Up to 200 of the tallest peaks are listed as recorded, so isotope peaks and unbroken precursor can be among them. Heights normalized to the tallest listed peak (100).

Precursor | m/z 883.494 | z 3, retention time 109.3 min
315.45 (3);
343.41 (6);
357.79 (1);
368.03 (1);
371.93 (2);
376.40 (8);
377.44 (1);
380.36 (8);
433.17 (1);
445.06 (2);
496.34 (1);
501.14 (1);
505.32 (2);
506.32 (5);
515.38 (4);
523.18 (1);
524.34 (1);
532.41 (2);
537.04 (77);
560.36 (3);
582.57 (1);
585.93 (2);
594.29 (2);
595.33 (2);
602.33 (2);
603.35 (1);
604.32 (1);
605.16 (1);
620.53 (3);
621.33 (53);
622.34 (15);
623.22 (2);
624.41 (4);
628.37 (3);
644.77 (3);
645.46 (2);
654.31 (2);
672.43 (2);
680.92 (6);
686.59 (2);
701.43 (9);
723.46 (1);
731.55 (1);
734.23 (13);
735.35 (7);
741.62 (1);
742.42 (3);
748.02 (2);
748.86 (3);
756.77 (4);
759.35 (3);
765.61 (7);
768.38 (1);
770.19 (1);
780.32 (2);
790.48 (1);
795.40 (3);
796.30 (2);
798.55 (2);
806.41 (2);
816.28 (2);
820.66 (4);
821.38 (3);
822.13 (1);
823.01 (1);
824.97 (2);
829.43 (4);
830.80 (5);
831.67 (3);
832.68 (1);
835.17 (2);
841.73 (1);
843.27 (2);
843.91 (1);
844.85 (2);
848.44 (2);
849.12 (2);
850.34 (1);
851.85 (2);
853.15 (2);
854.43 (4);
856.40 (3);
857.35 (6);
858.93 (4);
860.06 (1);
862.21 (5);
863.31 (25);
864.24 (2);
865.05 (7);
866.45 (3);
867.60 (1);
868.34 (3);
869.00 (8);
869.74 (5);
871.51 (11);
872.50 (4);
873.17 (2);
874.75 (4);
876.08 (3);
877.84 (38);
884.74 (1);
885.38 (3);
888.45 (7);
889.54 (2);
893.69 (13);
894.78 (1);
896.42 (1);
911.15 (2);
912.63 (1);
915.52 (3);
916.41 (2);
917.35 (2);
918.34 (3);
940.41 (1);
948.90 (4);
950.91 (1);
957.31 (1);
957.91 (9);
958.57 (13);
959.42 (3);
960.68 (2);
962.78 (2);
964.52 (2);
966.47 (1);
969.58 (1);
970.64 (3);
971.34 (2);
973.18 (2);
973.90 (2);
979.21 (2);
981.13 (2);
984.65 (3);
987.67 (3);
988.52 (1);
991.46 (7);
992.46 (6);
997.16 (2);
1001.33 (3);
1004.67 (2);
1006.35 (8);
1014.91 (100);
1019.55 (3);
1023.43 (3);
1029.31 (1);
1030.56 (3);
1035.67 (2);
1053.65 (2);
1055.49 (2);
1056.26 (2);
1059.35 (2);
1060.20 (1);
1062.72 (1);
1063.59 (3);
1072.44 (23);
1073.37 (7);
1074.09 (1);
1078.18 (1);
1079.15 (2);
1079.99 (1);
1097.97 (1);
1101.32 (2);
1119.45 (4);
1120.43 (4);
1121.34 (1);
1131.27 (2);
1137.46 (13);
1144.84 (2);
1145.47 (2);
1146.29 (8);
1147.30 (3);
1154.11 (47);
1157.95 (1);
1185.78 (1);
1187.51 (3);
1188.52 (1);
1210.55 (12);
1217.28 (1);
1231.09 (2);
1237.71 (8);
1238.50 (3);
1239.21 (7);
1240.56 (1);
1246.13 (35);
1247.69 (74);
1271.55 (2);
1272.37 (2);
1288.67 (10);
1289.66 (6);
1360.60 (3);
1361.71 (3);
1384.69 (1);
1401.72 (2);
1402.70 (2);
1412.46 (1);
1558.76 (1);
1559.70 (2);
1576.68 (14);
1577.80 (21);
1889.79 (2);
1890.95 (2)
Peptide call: (tmt)-LYDIEQQQITDALENIRK(tmt), 0.99
Modified residues: a TMT 6/10/11-plex tag on the N-terminus and a TMT 6/10/11-plex tag on K18; Elemental formula: C111[13C]8H196N28[15N]2O37; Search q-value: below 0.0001; Observed mass: 2647.460 Da
Assignments: {"506.32": "b2", "532.41": "y2", "537.04": "y7²⁺", "621.33": "b3", "622.34": "b3+i", "628.37": "y3-NH3", "644.77": "y9²⁺", "645.46": "y3", "701.43": "y10²⁺", "734.23": "b4", "735.35": "b4+i", "742.42": "y4-NH3", "759.35": "y4", "829.43": "y12²⁺", "863.31": "b5", "864.24": "b5+i", "871.51": "y5-NH3", "872.50": "y5-NH3+i", "877.84": "p-H2O³⁺", "888.45": "y5", "889.54": "y5+i", "893.69": "y13²⁺", "957.91": "y14²⁺", "991.46": "b6", "1014.91": "y15²⁺", "1072.44": "y7 or y16²⁺", "1119.45": "b7", "1137.46": "b17²⁺", "1187.51": "y8", "1188.52": "y8+i", "1247.69": "b8", "1288.67": "y9", "1289.66": "y9+i", "1360.60": "b9", "1361.71": "b9+i", "1401.72": "y10", "1402.70": "y10+i", "1576.68": "b11"}

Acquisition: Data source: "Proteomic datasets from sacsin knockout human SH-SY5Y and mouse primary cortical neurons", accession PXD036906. The sample analysed here came from Mus musculus. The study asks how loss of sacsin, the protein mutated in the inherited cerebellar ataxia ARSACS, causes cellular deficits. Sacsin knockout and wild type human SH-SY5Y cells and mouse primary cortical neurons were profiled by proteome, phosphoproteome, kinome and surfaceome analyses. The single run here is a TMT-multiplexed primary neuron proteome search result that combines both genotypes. Digestion was done with trypsin. The experiment used CID for fragmentation. The fragment scans are low resolution (about ±0.5 m/z).